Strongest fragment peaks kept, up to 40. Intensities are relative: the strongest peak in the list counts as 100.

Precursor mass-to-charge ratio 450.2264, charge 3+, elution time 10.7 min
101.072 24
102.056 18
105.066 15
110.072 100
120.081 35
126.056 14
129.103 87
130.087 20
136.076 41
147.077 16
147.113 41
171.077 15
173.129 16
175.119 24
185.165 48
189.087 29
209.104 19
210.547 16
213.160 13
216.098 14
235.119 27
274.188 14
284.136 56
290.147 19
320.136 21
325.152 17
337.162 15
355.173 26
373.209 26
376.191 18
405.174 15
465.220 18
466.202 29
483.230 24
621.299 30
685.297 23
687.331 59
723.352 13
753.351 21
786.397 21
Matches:
#1 KGHLDDSLQAHQ (fairly confident)
Modified residues: none | Chemical formula: C56H89N19O20 | Calculated mass: 1347.6531 Da | Precursor mass error: +3.1 ppm | From protein: Spectrin alpha chain, non-erythrocytic 1-like (LOC116308157, A0A6P8J9G7) | Measured neutral mass: 1347.657 Da
Marked peaks:
101.072 imm. Q
110.072 imm. H
147.077 y1+
284.136 y2+
290.147 y5-NH3++
325.152 b6-NH3++
337.162 y3-H2O+
355.173 y3+
465.220 y4-H2O+
466.202 y4-NH3+
483.230 y4+
753.351 b7+

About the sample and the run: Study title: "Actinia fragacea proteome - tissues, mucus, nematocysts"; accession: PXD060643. The sample originates from Actinia fragacea. Experimental condition: extract: SDT buffer protein extract, trypsin digest. Peptides were produced with trypsin as the protease. The mass spectrometer used was Q Exactive HF, with HCD as the fragmentation method.